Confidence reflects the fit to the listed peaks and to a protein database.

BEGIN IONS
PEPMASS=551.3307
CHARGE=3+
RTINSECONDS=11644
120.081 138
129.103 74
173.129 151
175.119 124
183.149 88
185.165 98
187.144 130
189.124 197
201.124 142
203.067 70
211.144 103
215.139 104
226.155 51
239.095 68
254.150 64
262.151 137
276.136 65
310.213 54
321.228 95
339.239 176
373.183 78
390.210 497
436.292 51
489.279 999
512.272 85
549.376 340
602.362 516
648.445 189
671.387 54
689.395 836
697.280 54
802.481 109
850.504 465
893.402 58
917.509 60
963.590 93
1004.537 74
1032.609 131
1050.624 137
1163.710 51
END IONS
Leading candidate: KPIPLVSDLSLVQSR
ID confidence: 0.65
Alternative assignments: KPLPLVSDLSLVQSR 0.30
Precursor neutral mass: 1650.970 Da
What each peak is (best match): 489.279: y4, 689.395: y6, 602.362: y5, 390.210: y3, 850.504: b8, 549.376: b5, 648.445: b6, 339.239: b3, 173.129: LS-CO internal, 201.124: LS internal, 262.151: y2, 1050.624: b10, 1032.609: b10-H2O, 175.119: y1, 802.481: y7, 211.144: PI internal, 321.228: b3-H2O, 963.590: b9, 183.149: PI-CO internal, 512.272: PLVSD internal, 373.183: y3-NH3, 1004.537: y9, 203.067: SD internal, 917.509: y8, 671.387: y6-H2O, 310.213: PLV internal, 1163.710: b11, 226.155: b2, 436.292: b4

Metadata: Species: Homo sapiens. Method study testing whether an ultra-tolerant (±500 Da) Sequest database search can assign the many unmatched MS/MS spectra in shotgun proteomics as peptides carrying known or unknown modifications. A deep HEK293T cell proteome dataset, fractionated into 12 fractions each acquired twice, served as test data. Experimental condition: strain: HEK293T; material: cells; method: Q Exactive, data-dependent MS/MS. Peptides were fragmented with HCD.